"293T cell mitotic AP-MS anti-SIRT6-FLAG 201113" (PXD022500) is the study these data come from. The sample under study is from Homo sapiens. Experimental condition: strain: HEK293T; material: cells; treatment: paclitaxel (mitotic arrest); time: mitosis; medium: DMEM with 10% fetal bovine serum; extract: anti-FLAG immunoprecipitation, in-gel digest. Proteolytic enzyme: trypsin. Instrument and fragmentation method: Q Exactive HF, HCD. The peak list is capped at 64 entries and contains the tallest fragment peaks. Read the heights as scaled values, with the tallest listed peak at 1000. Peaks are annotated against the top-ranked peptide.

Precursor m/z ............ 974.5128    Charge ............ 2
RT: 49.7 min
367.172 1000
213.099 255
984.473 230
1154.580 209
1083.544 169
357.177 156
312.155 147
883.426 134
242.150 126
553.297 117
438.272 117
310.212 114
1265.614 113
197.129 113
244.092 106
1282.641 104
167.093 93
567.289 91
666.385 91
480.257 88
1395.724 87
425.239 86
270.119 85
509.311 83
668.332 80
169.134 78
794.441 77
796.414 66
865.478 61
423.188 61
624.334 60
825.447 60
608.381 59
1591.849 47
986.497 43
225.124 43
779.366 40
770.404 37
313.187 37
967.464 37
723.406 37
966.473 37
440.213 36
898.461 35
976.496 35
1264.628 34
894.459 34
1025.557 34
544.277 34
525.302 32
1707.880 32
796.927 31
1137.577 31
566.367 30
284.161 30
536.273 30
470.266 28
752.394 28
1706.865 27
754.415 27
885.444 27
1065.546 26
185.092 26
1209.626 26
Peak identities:
213.099,y1
270.119,y2
367.172,y3
480.257,y4
567.289,y5
668.332,y6
883.426,y8
984.473,y9
1083.544,y10
1154.580,y11
1282.641,y12
1395.724,y13
1591.849,y15
1706.865,y16
242.150,b2
357.177,b3
553.297,b5
666.385,b6
794.441,b7
865.478,b8
779.366,y7-NH3
966.473,y9-H2O
1264.628,y12-H2O
1265.614,y12-NH3
225.124,b2-NH3
536.273,b5-NH3
525.302,a5
169.134,internal PV-CO
197.129,internal PV
244.092,internal QD
310.212,internal PVL
312.155,internal DPV
313.187,internal LQA
425.239,internal DPVL
438.272,internal PVLQ
440.213,internal QDPV
509.311,internal PVLQA
608.381,internal PVLQAV
1707.880,y16 isotope
Putative peptide: IQDPVLQAVTSQTSLPGH[Carbamidomethyl], probability 90%
Theoretical neutral mass: 1947.0062 Da
Precursor mass error: +2.5 ppm
Explained intensity: 82%
Bond coverage: 14 of 17
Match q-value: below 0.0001
Source protein: tRNA (guanine-N(7)-)-methyltransferase (METTL1, Q9UBP6)
Residues: 259-276
Species: Homo sapiens
Observed mass: 1947.011 Da
Order not fixed by the main ion series: I1-Q2, P4-V5, S11-Q12